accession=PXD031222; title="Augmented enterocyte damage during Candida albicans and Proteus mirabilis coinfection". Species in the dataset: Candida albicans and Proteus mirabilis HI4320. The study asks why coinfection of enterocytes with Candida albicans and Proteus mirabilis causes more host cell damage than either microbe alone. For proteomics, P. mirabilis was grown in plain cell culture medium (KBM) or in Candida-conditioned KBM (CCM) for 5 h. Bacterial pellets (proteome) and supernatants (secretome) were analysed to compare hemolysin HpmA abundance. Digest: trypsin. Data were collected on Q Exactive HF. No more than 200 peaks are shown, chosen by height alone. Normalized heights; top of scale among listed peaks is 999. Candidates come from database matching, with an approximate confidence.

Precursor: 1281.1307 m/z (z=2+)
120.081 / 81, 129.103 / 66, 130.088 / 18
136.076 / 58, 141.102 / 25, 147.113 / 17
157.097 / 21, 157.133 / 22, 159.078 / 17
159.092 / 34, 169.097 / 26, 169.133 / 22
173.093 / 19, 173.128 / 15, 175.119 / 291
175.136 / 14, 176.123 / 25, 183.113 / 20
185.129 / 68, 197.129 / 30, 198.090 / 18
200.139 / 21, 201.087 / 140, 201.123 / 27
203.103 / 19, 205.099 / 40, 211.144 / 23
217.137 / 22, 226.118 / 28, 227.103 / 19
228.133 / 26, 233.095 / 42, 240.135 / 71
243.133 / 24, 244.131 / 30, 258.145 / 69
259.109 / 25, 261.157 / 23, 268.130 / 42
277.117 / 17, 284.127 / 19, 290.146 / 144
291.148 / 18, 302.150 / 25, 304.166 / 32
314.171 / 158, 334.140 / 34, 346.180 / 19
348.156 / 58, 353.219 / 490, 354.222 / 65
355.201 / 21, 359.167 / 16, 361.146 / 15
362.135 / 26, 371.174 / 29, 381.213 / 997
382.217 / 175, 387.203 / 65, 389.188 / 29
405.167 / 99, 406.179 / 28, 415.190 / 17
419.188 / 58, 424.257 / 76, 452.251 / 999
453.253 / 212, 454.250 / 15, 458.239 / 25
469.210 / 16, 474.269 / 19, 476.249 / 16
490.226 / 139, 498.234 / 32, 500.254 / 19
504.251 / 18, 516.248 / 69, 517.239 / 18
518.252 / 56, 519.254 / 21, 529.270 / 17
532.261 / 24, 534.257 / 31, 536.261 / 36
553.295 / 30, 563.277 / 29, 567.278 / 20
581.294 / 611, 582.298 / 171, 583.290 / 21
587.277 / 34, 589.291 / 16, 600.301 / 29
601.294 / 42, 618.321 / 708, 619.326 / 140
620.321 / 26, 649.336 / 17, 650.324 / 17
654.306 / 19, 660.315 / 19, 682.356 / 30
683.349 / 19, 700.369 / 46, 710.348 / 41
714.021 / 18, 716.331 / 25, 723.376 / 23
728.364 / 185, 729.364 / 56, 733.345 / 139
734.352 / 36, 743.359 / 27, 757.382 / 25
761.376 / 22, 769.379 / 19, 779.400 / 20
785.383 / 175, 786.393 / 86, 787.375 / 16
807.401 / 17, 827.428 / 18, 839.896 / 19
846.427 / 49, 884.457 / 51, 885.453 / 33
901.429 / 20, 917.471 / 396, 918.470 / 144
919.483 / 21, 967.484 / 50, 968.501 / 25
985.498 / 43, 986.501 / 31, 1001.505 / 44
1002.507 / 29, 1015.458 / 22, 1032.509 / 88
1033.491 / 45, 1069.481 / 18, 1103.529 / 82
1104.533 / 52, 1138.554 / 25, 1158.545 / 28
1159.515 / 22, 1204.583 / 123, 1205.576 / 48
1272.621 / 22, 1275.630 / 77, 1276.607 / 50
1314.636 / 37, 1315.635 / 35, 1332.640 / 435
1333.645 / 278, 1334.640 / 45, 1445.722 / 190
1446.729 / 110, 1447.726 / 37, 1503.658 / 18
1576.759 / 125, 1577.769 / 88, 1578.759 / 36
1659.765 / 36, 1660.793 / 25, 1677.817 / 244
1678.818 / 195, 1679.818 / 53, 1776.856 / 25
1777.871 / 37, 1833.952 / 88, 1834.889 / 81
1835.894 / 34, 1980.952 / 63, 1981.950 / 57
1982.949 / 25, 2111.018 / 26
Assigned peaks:
452.251 b5
381.213 b4
618.321 y5
581.294 b6
353.219 a4
1332.640 y13
917.471 y8
175.119 y1
1333.645 y13 iso1
1677.817 y16
453.253 b5 iso1
1678.818 y16 iso1
1445.722 y14
728.364 b7
382.217 b4 iso1
785.383 b8
582.298 b6 iso1
314.171 int LAE
918.470 y8 iso1
290.146 y2
619.326 y5 iso1
201.087 int AE
490.226 y4
733.345 y6
1576.759 y15
1204.583 y11
1446.729 y14 iso1
1577.769 y15 iso1
1032.509 y9
786.393 b8 iso1
1103.529 y10
120.081 imm(F)
1275.630 y12
424.257 a5
240.135 a3
258.145 int GVT
185.129 int LA
129.103 int GV-CO
354.222 a4 iso1
1980.952 y19
348.156 int AEF
419.188 y3
1981.950 y19 iso1
729.364 b7 iso1
1679.818 y16 iso2
1104.533 y10 iso1
884.457 b9
967.484 b10-H2O
846.427 y7
1205.576 y11 iso1
700.369 a7
1334.640 y13 iso2
985.498 b10
233.095 int TM
268.130 b3
601.294 y5-NH3
710.348 b7-H2O
205.099 int FG
1314.636 y13-H2O
1447.726 y14 iso2
1777.871 y17 iso1
734.352 y6 iso1
1315.635 y13-H2O iso1
334.140 int EFG
885.453 b9 iso1
304.166 int FGV
986.501 b10 iso1
244.131 int DK
553.295 a6
389.188 int GVTM
600.301 y5-H2O
563.277 b6-H2O
201.123 int VT
716.331 y6-NH3
1138.554 y22-H2O(2+)
1660.793 y16-NH3
1982.949 y19 iso2
1776.856 y17
176.123 y1 iso1
259.109 int EF-H2O
723.376 y14(2+)
1272.621 precursor-NH3(2+)
157.133 int LA-CO
1015.458 y9-NH3
200.139 int KA
157.097 int GV
183.113 int VT-H2O
173.093 int AT
346.180 int TMI
291.148 y2 iso1
277.117 int EF
173.128 int VT-CO
Putative IDs: {"(pyro)-QGVLAEFGVTMIGATADAIDKAEDR": "high, 99%"}
Intensity explained: 82% | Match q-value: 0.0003 | Measured neutral mass: 2560.247 Da | Order not shown by the fragments: Q1-V3